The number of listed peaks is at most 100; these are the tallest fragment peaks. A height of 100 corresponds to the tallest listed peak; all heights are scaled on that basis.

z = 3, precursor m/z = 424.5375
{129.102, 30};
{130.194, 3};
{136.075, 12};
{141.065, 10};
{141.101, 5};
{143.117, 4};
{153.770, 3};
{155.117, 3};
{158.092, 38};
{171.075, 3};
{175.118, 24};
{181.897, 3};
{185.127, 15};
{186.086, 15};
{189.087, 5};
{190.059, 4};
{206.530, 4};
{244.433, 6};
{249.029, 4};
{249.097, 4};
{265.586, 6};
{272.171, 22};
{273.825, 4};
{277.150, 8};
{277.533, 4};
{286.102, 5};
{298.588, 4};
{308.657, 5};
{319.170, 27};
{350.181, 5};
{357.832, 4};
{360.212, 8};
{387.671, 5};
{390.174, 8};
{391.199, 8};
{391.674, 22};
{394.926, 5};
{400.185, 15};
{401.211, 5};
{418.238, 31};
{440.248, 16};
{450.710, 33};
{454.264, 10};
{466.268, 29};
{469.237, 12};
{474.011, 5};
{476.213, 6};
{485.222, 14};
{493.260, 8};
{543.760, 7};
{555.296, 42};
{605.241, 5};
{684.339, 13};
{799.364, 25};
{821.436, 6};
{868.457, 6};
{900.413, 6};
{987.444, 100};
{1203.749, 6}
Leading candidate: NAVSTDEHVGSR
P(correct): 0.99
Mods: none; Theoretical neutral mass: 1270.5902 Da; Precursor mass error: +0.4 ppm; Explained intensity: 57%; Bond coverage: 9 of 11; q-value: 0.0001; Observed mass: 1270.591 Da; Residues the ladder does not order: N1-A2, G10-S11
Assigned peaks: 158.092 a(2) | 171.075 ST-H2O internal | 175.118 y(1) | 186.086 b(2) | 189.087 ST internal | 319.170 y(3) | 391.674 y(7)-NH3 2+ | 400.185 y(7) 2+ | 401.211 y(4)-NH3 | 418.238 y(4) | 450.710 y(8) 2+ | 485.222 y(9)-H2O 2+ | 543.760 y(10) 2+ | 555.296 y(5) | 684.339 y(6) | 799.364 y(7) | 900.413 y(8) | 987.444 y(9)

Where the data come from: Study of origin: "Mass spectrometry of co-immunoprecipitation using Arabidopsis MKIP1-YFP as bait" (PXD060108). Organism: Arabidopsis thaliana. Sample details: strain: Col-0; extract: anti-YFP co-immunoprecipitate. Digest: trypsin. The mass spectrometer was Q Exactive. The software merged each recognised isotope cluster into one peak at charge 1.